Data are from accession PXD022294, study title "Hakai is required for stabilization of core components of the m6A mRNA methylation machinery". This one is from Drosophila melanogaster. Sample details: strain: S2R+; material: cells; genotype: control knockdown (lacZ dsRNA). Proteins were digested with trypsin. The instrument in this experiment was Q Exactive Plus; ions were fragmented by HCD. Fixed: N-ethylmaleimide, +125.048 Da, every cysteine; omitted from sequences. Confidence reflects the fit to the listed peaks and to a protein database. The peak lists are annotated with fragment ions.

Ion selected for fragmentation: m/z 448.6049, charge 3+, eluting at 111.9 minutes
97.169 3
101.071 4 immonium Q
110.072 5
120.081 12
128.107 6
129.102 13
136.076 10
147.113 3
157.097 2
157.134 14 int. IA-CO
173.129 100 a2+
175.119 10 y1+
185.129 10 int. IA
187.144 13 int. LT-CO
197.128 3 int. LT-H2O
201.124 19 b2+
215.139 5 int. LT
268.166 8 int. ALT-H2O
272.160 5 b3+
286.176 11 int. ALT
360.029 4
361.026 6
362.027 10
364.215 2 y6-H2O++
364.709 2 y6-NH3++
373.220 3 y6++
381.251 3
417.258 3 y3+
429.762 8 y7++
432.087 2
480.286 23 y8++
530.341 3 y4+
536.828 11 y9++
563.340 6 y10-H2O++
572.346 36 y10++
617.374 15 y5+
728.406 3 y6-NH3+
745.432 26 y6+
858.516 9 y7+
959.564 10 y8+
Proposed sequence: SIALTIQSINKR
ID confidence: 0.99
Bonds covered: 9 of 11
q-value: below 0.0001
From protein: Proteasome-associated protein ECM29 homolog (CG8858, Q9V677)
Species: Drosophila melanogaster
Measured neutral mass: 1342.793 Da
Stretches of unproven order: S1-I2, N10-K11